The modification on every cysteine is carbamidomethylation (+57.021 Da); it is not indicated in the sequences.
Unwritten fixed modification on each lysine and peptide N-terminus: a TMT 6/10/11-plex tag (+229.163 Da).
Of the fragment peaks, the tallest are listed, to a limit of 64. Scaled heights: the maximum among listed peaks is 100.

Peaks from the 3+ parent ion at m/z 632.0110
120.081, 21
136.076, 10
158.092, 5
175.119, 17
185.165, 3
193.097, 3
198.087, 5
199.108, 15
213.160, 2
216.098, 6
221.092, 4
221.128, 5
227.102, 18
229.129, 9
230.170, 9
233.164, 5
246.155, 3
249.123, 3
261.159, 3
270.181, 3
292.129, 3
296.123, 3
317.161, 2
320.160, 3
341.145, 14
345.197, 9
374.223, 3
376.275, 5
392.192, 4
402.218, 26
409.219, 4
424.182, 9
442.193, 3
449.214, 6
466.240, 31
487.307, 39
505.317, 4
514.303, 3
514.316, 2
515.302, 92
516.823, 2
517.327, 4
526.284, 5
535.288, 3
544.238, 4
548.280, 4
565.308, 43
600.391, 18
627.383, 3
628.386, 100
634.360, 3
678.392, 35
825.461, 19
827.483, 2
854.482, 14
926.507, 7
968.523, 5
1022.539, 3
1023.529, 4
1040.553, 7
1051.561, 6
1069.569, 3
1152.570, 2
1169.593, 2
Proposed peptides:
#1 DGLLPENTFIVGYAR - 99%
Precursor error: -4.6 ppm; Backbone bonds with an ion: 14 of 14; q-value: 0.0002; Source protein: Glucose-6-phosphate 1-dehydrogenase (G6PD, P11413); Observed mass: 1893.011 Da; Residues the ladder does not order: none
Ion assignments:
| m/z | ion |
|---|---|
| 120.081 | imm F |
| 136.076 | imm Y |
| 158.092 | y1-NH3 |
| 175.119 | y1 |
| 185.165 | int IV-CO |
| 193.097 | int GY-CO |
| 198.087 | int NT-H2O |
| 199.108 | int PE-CO |
| 213.160 | int IV |
| 216.098 | int NT |
| 221.092 | int GY |
| 221.128 | int TF-CO |
| 227.102 | int PE |
| 229.129 | y2-NH3 |
| 230.170 | cleaved tag |
| 233.164 | int FI-CO |
| 246.155 | y2 |
| 249.123 | int TF |
| 261.159 | int FI |
| 270.181 | int IVG |
| 292.129 | int GYA |
| 320.160 | int VGY |
| 341.145 | int PEN |
| 345.197 | b1 |
| 374.223 | a2 |
| 392.192 | y3-NH3 |
| 402.218 | b2 |
| 409.219 | y3 |
| 442.193 | int PENT |
| 449.214 | y4-NH3 |
| 466.240 | y4 |
| 487.307 | a3 |
| 515.302 | b3 |
| 548.280 | y5-NH3 |
| 565.308 | y5 |
| 600.391 | a4 |
| 628.386 | b4 |
| 678.392 | y6 |
| 825.461 | y7 |
| 854.482 | b6 |
| 926.507 | y8 |
| 968.523 | b7 |
| 1022.539 | y9-H2O |
| 1023.529 | y9-NH3 |
| 1040.553 | y9 |
| 1051.561 | b8-H2O |
| 1069.569 | b8 |
| 1152.570 | y10-NH3 |
| 1169.593 | y10 |

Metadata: The specimen is from Homo sapiens. Conditions of this sample: material: lung tissue; clinical group: never-smoker lung adenocarcinoma without EGFR or ALK alteration; extract: tryptic peptides, high-pH reversed-phase fraction, global proteome; fraction: 21. Protein digestion was performed with trypsin. Measured on Q Exactive (HCD).